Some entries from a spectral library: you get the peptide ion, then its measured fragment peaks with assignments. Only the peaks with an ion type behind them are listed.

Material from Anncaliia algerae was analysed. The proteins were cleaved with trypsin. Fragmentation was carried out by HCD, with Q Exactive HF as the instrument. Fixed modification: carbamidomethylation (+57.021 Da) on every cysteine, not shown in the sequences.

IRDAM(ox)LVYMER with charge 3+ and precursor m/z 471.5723
mz 102.055; ab 10; label imm(E)
mz 104.053; ab 8; label imm(M)
mz 127.087; ab 6; label b2-NH3++
mz 136.076; ab 74; label imm(Y)
mz 158.093; ab 10; label y1-NH3+
mz 175.119; ab 100; label y1+
mz 302.150; ab 16; label b5++
mz 304.162; ab 9; label y2+
mz 435.202; ab 14; label y3+
mz 456.254; ab 16; label b4+
mz 598.265; ab 68; label y4+
mz 603.290; ab 26; label b5+
mz 697.329; ab 10; label y5+
Estimated probability: 0.99

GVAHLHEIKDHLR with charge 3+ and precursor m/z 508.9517
mz 102.055; ab 8; label imm(E)
mz 110.071; ab 26; label imm(H)
mz 129.102; ab 100; label a2+
mz 157.097; ab 17; label b2+
mz 175.119; ab 17; label y1+
mz 288.202; ab 4; label y2+
mz 322.185; ab 9; label internal AHL
mz 337.196; ab 5; label a4+
mz 365.188; ab 5; label b4+
mz 372.695; ab 5; label b7++
mz 391.237; ab 6; label y6++
mz 425.262; ab 27; label y3+
mz 429.241; ab 4; label b8++
mz 433.241; ab 10; label y10+++
mz 456.922; ab 11; label y11+++
mz 524.287; ab 11; label y8++
mz 540.289; ab 14; label y4+
mz 580.831; ab 10; label y9++
mz 649.362; ab 7; label y10++
mz 668.389; ab 16; label y5+
mz 684.878; ab 13; label y11++
mz 744.377; ab 4; label b7+
mz 781.470; ab 8; label y6+
mz 910.516; ab 7; label y7+
mz 1047.560; ab 7; label y8+
Estimated probability: 0.99

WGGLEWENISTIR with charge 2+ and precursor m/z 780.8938
mz 159.092; ab 100; label imm(W)
mz 171.113; ab 12; label internal GL
mz 175.120; ab 30; label y1+
mz 244.110; ab 14; label b2+
mz 301.132; ab 61; label b3+
mz 316.132; ab 14; label internal EW
mz 357.178; ab 13; label internal ENI
mz 476.281; ab 36; label y4+
mz 543.257; ab 13; label b5+
mz 703.408; ab 48; label y6+
mz 832.458; ab 53; label y7+
mz 1018.534; ab 67; label y8+
mz 1147.576; ab 53; label y9+
mz 1374.684; ab 31; label y12+
Estimated probability: 0.99

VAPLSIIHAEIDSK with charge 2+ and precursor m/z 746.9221
mz 129.102; ab 68; label y1-H2O+
mz 143.118; ab 36; label a2+
mz 147.112; ab 29; label y1+
mz 183.149; ab 47; label internal PL-CO
mz 211.143; ab 36; label internal PL
mz 234.145; ab 100; label y2+
mz 268.166; ab 28; label b3+
mz 556.803; ab 42; label y10++
mz 661.867; ab 70; label y12++
mz 662.347; ab 61; label y6+
mz 799.391; ab 59; label y7+
mz 912.471; ab 25; label y8+
mz 1225.666; ab 39; label y11+
Estimated probability: 0.99